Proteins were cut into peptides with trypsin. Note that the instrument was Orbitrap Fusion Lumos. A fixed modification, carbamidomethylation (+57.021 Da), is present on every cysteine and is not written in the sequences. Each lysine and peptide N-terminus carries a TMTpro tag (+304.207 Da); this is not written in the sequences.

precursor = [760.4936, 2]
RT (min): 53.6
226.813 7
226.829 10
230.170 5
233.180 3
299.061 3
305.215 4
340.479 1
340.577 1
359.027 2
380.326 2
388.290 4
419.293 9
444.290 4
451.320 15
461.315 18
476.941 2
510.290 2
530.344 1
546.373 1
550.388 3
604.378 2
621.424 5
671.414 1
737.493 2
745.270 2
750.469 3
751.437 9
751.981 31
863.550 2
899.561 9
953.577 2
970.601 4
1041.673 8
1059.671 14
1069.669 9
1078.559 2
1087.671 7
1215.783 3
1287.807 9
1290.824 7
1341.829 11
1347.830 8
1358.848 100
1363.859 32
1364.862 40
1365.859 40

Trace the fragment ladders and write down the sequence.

Converting the precursor at m/z 760.4936 (2+) to neutral mass gives 1518.973 Da.

The y ions, taken from the C-terminus, build up from water plus a proton (19.018):
y1 451.320: +432.302 = K(+304.21)
y2 550.388: +99.068 = V
y3 621.424: +71.036 = A
y4 750.469: +129.045 = E
y5 863.550: +113.081 = L/I
y7 1059.671: +196.121 = a gap (could be P + V, in either order)
Gap between the last y ion and the whole peptide (MH+): 460.31 = R with the terminal +304.21

The b ladder begins at 1.007 (a proton) and is read from the N-terminus:
b1 461.315: +460.308 = R with the terminal +304.21
b? 899.561: +438.246 = an unread stretch
b? 970.601: +71.040 = A
b? 1069.669: +99.068 = V
The last b ion falls 432.30 short of MH+ minus water, which corresponds to K(+304.21)

Sequence with mass gaps: R[gap 196.121]LEAVK. Mass does not tell L from I, so L stands for either.

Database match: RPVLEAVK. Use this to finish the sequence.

196.121: PV, 196.121 by calculation
The peptide's calculated mass is 1518.974 Da.

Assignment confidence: almost certain, 99%
Ions assigned: 305.215 (intact tag) | 451.320 (y1) | 461.315 (b1) | 510.290 (int. PVLEA) | 530.344 (y7^2) | 550.388 (y2) | 621.424 (y3) | 750.469 (y4) | 751.981 (parent-NH3^2) | 863.550 (y5) | 899.561 (b5) | 953.577 (b6-NH3) | 970.601 (b6) | 1041.673 (a7) | 1059.671 (y7) | 1069.669 (b7)